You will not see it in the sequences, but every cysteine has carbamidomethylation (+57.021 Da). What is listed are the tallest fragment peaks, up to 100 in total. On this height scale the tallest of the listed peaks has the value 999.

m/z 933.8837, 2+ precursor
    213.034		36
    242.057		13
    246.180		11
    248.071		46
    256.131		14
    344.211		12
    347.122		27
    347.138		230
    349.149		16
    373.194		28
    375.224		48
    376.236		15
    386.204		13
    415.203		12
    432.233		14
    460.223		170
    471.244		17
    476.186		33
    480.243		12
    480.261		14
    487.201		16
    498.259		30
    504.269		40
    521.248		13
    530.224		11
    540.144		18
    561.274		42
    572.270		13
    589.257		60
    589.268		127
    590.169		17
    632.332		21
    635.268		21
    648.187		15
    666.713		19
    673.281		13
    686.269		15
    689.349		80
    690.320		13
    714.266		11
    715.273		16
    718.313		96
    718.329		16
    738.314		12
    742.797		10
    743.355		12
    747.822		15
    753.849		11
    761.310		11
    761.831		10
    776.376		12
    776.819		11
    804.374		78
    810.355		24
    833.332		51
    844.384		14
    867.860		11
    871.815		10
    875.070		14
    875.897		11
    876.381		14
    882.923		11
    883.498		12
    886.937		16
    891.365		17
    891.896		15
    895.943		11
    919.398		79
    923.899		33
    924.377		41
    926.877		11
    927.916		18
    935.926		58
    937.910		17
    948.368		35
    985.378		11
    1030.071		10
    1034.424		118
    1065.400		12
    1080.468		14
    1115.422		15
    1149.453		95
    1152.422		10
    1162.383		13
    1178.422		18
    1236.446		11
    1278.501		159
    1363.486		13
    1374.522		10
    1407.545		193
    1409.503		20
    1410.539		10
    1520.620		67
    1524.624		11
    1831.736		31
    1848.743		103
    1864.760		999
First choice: SCVIEEDDDDGGAEEVK - 99%
Modifications: only the fixed ones
Chemical formula: C73H115N19O36S
Monoisotopic mass: 1865.7473 Da
Observed mass: 1865.753 Da
Stretches of unproven order: S1-C2, G12-A13, V16-K17
Fragment matches:
  246.180 y(2)
  248.071 b(2)
  347.138 b(3)
  373.194 int CVI
  375.224 y(3)
  460.223 b(4)
  471.244 int VIEE
  504.269 y(4)
  561.274 a(5)
  589.268 b(5)
  632.332 y(6)
  689.349 y(7)
  690.320 a(6)
  718.313 b(6)
  804.374 y(8)
  810.355 y(15)++
  833.332 b(7)
  919.398 y(9)
  948.368 b(8)
  1034.424 y(10)
  1149.453 y(11)
  1178.422 b(10)
  1278.501 y(12)
  1363.486 b(13)
  1407.545 y(13)
  1520.620 y(14)

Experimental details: The analysed material came from Adineta vaga. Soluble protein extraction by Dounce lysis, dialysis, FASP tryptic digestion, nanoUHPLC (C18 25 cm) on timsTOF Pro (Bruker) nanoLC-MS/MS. Sample details: material: whole animal soluble protein extract. The digesting enzyme was trypsin. MS instrument: timsTOF Pro.